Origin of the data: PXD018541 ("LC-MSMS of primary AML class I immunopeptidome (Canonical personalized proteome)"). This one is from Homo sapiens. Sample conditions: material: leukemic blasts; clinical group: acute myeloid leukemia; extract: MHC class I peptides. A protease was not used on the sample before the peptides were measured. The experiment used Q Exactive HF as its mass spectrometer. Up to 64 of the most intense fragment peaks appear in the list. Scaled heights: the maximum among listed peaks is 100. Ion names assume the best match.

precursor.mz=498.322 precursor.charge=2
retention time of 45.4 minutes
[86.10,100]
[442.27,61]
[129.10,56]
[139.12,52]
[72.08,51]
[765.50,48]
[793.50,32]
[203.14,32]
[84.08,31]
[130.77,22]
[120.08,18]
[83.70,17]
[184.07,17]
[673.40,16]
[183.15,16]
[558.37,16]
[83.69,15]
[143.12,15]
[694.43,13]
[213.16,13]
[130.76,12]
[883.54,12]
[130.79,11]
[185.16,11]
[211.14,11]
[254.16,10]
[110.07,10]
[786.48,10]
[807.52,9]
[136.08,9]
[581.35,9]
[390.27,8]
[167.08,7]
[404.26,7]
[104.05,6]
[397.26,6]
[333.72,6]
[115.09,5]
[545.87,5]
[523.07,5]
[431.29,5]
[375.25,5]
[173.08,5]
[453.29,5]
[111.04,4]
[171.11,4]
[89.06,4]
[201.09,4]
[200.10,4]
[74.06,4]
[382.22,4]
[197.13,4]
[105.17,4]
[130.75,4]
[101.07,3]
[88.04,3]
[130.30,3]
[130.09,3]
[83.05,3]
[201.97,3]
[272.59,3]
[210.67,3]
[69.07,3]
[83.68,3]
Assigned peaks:
203.14  y2 +LA
254.16  b2 +RP
453.29  b4 +KA
581.35  b5 +Q
694.43  b6 +L
793.50  b7 +V
397.26  b7++
765.50  a7
72.08  imm V
84.08  imm K-NH3
86.10  imm L/I
101.07  imm Q
Candidate: RPKAQLVLA [95%]
Formula: C45H82N14O11; Intensity explained: 38%; Bond coverage: 5 of 8; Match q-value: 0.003; Residues whose order the peaks leave open: R1-P2, K3-A4, L8-A9